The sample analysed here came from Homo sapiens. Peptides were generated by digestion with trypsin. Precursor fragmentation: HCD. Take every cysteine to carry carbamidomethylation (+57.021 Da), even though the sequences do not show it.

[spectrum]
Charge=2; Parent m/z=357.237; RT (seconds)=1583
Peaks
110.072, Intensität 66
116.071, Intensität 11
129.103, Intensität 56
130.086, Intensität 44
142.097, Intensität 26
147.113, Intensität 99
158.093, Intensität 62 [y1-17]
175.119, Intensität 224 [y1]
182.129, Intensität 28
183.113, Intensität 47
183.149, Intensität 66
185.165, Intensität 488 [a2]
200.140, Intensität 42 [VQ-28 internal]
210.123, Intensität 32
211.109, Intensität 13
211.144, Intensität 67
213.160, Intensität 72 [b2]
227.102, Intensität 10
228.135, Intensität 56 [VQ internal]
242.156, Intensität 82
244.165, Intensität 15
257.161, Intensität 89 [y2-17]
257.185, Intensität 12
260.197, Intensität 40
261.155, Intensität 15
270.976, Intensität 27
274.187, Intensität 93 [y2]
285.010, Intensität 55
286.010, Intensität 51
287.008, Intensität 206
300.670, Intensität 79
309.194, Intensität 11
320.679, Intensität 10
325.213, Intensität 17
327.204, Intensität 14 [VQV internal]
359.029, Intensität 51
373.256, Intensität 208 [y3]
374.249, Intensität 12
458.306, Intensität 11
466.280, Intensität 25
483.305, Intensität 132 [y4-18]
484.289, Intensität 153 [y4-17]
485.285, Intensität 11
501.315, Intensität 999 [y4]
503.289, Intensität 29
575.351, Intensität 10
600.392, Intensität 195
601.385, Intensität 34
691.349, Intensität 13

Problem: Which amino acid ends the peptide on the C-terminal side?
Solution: Residue: arginine (R).

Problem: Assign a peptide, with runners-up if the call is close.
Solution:
* LVQVVR (0.95)